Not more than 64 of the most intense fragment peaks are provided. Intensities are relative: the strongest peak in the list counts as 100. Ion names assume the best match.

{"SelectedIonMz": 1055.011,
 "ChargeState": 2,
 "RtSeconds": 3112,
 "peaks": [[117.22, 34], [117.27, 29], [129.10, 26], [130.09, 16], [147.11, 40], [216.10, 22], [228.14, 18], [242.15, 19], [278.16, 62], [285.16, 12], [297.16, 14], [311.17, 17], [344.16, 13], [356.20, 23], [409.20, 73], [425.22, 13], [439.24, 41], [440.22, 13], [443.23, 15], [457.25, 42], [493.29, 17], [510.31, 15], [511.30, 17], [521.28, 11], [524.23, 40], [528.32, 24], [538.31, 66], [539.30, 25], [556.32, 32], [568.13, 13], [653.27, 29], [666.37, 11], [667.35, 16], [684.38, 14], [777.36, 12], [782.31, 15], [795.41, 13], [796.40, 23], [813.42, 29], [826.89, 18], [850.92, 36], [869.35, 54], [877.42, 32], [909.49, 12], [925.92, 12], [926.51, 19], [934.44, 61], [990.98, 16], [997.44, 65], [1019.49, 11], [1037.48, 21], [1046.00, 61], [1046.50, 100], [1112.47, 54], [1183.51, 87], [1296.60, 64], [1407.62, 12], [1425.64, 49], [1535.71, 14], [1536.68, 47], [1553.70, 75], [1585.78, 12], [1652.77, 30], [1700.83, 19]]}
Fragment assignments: {"147.11": "y1", "278.16": "y2", "409.20": "y3", "524.23": "y4", "653.27": "y5", "782.31": "y6", "869.35": "y7", "997.44": "y8", "1112.47": "y9", "1183.51": "y10", "1296.60": "y11", "1425.64": "y12", "1553.70": "y13", "777.36": "y13(2+)", "1652.77": "y14", "826.89": "y14(2+)", "877.42": "y15(2+)", "934.44": "y16(2+)", "990.98": "y17(2+)", "1019.49": "y18(2+)", "242.15": "b3", "356.20": "b4", "457.25": "b5", "556.32": "b6", "684.38": "b7", "813.42": "b8", "926.51": "b9", "1585.78": "b15", "1700.83": "b16", "850.92": "b16(2+)", "129.10": "y1-H2O", "130.09": "y1-NH3", "1407.62": "y12-H2O", "1536.68": "y13-NH3", "925.92": "y16-NH3(2+)", "439.24": "b5-H2O", "440.22": "b5-NH3", "538.31": "b6-H2O", "666.37": "b7-H2O", "667.35": "b7-NH3", "795.41": "b8-H2O", "796.40": "b8-NH3", "528.32": "a6", "1046.00": "parent-H2O(2+)", "1046.50": "parent-NH3(2+)", "216.10": "internal-NT", "228.14": "internal-IN", "285.16": "internal-GIN", "443.23": "internal-NTVQ"}
Likeliest peptide: AGINTVQELADKSEEDMMK
Confidence: almost certain, 99%
Runners-up: none found
PTMs: none; Chemical formula: C86H145N23O34S2; Calculated monoisotopic mass: 2107.9766 Da; Explained intensity: 86%; Bond coverage: 18 of 18; Source protein: DNA-directed RNA polymerase subunit alpha (rpoA, A0A1D2KUK9); Protein positions: 269-287; Neutral mass: 2108.007 Da; Order not fixed by the main ion series: none

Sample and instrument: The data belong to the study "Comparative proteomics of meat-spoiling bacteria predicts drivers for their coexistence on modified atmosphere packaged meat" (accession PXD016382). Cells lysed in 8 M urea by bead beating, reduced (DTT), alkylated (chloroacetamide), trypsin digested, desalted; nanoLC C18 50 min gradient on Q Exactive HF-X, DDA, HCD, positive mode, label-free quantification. The protein sample was treated with trypsin for digestion. Data were collected with HCD fragmentation on Q Exactive HF-X.